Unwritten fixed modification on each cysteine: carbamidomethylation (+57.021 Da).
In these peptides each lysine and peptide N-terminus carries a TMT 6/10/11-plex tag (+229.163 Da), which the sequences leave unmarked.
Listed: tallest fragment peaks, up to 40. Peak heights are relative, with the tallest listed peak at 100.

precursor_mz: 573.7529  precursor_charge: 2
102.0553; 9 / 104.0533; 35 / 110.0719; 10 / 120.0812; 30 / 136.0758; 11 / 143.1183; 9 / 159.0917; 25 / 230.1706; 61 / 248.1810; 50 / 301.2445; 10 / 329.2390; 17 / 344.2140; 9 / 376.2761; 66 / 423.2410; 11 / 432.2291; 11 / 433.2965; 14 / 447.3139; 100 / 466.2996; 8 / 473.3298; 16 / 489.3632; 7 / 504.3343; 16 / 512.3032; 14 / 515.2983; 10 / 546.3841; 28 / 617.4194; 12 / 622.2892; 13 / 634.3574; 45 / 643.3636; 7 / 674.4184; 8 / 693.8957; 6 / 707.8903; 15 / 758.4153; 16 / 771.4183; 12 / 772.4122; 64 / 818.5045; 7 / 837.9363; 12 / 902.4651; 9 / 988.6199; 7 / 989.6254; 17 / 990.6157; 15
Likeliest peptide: GM[+15.9949]MGFNNM (confidence 0.40) or GMM[+15.9949]GFNNM (confidence 0.20) or other (confidence 0.40)
Annotated peaks (first sequence): 230.1706 whole tag, 104.0533 imm. M, 120.0812 imm. F, 622.2892 b4

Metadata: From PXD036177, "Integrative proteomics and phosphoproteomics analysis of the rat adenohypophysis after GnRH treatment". The material is from Rattus norvegicus. Sample conditions: material: adenohypophysis; multiplexed conditions: negative control and GnRH (gonadorelin) treated. Digestion of the proteins employed trypsin. Fragment spectra were generated by HCD and measured on Q Exactive HF.